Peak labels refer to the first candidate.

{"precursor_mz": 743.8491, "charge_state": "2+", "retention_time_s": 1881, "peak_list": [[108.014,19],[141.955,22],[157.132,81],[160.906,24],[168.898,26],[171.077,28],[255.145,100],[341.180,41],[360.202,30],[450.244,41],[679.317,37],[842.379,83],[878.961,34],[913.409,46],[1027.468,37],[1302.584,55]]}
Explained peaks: 450.244 (y3 +QFR) | 679.317 (y5 +ND) | 842.379 (y6 +Y) | 913.409 (y7 +A) | 1027.468 (y8 +N) | 1302.584 (y11 +STS) | 157.132 (a2)
Best match: AISTSNAYNDQFR (secure)
Modified residues: none
Molecular formula: C63H95N19O23
Monoisotopic mass: 1485.6848 Da
Precursor error: -0.8 ppm
Cleavages seen: 6 of 12
Precursor neutral mass: 1485.684 Da
Order not shown by the fragments: A1-I2, S3-S5, N9-D10, Q11-R13

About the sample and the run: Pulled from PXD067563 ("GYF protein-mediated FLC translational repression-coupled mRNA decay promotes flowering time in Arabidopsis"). In terms of species, the sample is from Arabidopsis thaliana. Sample conditions: material: seedlings; time: 1 week old; genotype: wild type; treatment: GFP-Trap pull-down; extract: GFP-Trap immunoprecipitate, on-bead digest. Proteolytic enzyme: trypsin. MS2 spectra: HCD, acquired on Orbitrap Eclipse.